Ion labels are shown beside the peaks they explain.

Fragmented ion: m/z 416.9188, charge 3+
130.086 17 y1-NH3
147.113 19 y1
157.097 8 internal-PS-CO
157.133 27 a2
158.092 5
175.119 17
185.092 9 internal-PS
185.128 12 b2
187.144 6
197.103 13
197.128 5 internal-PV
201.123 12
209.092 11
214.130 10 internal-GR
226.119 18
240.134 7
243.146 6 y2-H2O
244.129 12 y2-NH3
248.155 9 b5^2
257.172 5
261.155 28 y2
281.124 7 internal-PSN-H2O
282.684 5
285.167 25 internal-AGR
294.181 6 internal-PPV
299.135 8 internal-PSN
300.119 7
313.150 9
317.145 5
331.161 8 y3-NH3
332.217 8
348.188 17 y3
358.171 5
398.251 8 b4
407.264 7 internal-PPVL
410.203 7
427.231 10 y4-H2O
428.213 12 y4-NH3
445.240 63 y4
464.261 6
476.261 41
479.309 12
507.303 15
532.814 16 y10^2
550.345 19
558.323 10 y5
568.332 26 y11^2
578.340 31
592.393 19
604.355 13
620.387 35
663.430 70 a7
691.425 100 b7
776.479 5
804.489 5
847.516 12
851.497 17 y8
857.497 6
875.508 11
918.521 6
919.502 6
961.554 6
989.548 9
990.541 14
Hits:
* LAGRPPVLPSNK (near certain, 99%)
Mods: none | Molecular formula: C56H97N17O15 | Calculated monoisotopic mass: 1247.7350 Da | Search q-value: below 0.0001 | Protein match: Citrate synthase (KK1_030676, A0A151RYN3) | Residues: 237-248 | Taxon: Cajanus cajan | Precursor neutral mass: 1247.735 Da

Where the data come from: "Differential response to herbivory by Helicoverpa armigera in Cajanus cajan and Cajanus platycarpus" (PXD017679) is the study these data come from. The sample material stems from Cajanus cajan. Conditions of this sample: material: leaf. Proteolytic enzyme: trypsin. Which instrument? Q Exactive HF.